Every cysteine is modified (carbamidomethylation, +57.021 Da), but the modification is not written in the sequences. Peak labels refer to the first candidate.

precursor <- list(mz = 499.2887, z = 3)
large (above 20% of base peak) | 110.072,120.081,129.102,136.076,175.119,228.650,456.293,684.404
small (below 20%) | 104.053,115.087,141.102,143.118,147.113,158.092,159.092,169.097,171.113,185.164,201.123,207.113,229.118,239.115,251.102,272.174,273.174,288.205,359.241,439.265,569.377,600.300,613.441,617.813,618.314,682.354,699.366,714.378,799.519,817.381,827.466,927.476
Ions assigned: 175.119: y1 +R, 288.205: y2 +I, 359.241: y3 +A, 456.293: y4 +P, 228.650: y4^2+, 569.377: y5 +I, 684.404: y6 +D, 600.300: b5, 699.366: b6 +V, 927.476: b8 +LD, 158.092: y1-NH3, 439.265: y4-NH3, 141.102: internal-PA-CO, 169.097: internal-PA, 201.123: internal-LD-CO, 229.118: internal-LD
Suggested sequence: LKQDDVLDIPAIR (prob. 0.98)
Modified residues: none
Chemical formula: C66H114N18O21
Precursor error: +2.5 ppm
Share of listed intensity explained: 46%
Backbone bonds with an ion: 8 of 12
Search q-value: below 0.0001
Protein match: Lipoprotein (MXAN_2183, Q1DAB7)
Precursor neutral mass: 1494.844 Da

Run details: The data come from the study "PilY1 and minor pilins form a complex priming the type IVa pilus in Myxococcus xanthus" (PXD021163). Material from Myxococcus xanthus DK 1622 was analysed. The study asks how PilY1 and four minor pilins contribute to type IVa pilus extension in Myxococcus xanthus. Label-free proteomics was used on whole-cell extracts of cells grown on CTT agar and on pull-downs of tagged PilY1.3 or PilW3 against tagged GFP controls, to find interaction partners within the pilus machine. Conditions of this sample: strain: DK1622 derivative. For digestion, trypsin was used. Measurements were performed with Q Exactive as the instrument.